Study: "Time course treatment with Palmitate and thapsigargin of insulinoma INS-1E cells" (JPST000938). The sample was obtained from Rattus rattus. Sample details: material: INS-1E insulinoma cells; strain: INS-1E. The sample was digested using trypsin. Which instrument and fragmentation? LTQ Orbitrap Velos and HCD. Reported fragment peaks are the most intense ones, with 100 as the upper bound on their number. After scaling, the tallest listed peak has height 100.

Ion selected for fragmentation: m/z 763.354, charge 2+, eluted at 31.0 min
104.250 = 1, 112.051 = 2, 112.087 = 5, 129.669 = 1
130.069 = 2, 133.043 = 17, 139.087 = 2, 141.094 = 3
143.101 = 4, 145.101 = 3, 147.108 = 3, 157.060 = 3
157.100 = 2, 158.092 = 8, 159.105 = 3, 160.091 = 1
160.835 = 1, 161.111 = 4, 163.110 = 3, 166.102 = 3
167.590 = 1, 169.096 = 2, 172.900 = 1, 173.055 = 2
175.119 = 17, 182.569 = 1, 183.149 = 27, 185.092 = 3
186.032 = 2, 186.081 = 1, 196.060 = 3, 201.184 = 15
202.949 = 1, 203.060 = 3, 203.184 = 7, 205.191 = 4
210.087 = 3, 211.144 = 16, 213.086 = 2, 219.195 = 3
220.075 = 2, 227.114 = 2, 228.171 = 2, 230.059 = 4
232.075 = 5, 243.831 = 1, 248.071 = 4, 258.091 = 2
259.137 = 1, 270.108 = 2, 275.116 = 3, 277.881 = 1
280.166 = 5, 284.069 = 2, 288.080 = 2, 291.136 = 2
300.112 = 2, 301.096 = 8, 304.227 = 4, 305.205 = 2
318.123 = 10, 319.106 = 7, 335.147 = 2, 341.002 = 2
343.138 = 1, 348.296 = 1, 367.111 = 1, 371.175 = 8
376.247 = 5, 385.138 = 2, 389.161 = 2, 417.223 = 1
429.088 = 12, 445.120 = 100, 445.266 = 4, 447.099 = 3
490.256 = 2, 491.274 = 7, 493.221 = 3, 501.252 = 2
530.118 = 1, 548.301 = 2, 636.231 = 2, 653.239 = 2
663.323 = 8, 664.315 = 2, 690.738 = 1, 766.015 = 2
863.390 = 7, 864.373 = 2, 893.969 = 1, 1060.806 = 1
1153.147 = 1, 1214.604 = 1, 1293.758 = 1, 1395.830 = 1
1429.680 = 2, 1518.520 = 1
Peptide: [iTRAQ8plex]-ADGDPLC[Carbamidomethyl]SAC[Carbamidomethyl]R (0.99)
Modifications: an iTRAQ 8-plex tag on the N-terminus, carbamidomethylation on C7 and carbamidomethylation on C10
Elemental formula: C53[13C]7H100N19[15N]O22S2
Monoisotopic mass: 1524.6968 Da
Bonds covered: 8 of 10
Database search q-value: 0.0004
Observed mass: 1524.693 Da
Peak assignments:
175.119: y1
133.043: Imm-C(cam)
318.123: y2-NH3
663.323: b4
158.092: y1-NH3
491.274: b2
863.390: y7
112.087: Imm-R-NH3
376.247: b1
493.221: y4
636.231: y5-NH3
335.147: y2
653.239: y5
548.301: b3
389.161: y3-NH3
664.315: b4 M+1